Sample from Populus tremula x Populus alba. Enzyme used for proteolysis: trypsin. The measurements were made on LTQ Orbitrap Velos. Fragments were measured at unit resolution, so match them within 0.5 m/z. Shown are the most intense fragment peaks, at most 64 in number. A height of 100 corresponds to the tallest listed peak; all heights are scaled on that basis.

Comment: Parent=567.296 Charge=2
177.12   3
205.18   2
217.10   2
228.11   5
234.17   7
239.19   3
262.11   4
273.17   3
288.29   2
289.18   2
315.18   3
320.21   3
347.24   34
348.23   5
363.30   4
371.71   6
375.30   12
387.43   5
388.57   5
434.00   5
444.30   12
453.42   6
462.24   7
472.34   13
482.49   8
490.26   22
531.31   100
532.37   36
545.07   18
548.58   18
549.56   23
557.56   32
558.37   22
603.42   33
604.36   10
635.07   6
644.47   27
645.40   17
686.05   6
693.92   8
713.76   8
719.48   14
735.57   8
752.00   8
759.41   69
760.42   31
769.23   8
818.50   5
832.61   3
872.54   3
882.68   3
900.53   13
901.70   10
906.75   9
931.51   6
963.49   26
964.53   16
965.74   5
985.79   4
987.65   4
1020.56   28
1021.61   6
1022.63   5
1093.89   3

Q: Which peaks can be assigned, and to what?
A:
* 234.17 = y2 +SK
* 363.30 = y3 +E
* 531.31 = y5 +PA
* 644.47 = y6 +I
* 759.41 = y7 +D
* 963.49 = y9 +GF
* 482.49 = y9²⁺
* 1020.56 = y10 +G
* 228.11 = b3 +LGG
* 375.30 = b4 +F
* 490.26 = b5 +D
* 603.42 = b6 +I
* 900.53 = b9 +PAE
* 987.65 = b10 +S
* 217.10 = y2-NH3
* 472.34 = b5-H2O
* 347.24 = a4
* 872.54 = a9
* 532.37 = y5+i
* 604.36 = b6+i
* 760.42 = y7+i
* 901.70 = b9+i
* 964.53 = y9+i
* 1021.61 = y10+i

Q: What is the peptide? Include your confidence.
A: LGGFDIPAESK (confident)

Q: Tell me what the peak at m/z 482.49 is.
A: m/z 482.49 is identified as y9²⁺, representing the last 9 residues (GFDIPAESK), charge 2+.

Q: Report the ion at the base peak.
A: What appears at m/z 531.31 is y5, namely the last 5 residues (PAESK), charge 1+.